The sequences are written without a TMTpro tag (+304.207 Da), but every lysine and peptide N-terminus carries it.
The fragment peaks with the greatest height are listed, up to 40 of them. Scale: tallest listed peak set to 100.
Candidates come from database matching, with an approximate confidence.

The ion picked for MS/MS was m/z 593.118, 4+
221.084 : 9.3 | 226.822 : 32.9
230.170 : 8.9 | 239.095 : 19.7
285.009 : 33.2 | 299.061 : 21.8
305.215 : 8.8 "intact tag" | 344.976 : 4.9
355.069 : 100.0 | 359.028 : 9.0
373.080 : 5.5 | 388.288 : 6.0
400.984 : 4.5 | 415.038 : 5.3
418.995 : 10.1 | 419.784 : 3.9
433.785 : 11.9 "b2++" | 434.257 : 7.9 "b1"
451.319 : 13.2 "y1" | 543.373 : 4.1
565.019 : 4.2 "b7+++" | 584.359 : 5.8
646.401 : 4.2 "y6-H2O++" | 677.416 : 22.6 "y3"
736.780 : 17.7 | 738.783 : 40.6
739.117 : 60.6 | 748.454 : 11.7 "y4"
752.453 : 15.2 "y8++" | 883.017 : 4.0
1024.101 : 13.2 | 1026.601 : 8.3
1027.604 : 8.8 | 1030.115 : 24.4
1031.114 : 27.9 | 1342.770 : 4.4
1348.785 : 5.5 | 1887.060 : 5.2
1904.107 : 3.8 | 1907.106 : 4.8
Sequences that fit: {"EKPPEKAPEK": 0.90}
Modifications: only the fixed ones
Elemental formula: C83[13C]28H185N17[15N]8O29
Calculated monoisotopic mass: 2368.4472 Da
Share of listed intensity explained: 16%
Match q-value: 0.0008
Protein's organism: Bdellovibrio bacteriovorus
Neutral mass: 2368.443 Da
Order taken from the database: P3-K6, P8-E9

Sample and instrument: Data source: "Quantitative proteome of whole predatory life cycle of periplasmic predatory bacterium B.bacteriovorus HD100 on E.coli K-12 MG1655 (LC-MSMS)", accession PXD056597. Derived from Bdellovibrio bacteriovorus HD100. Conditions of this sample: strain: HD100 and K-12 MG1655; material: cell pellet; genotype: wild type; medium: Ca/HEPES buffer. Digestion protease: trypsin. The mass spectrometer used for acquisition was Orbitrap Fusion Lumos.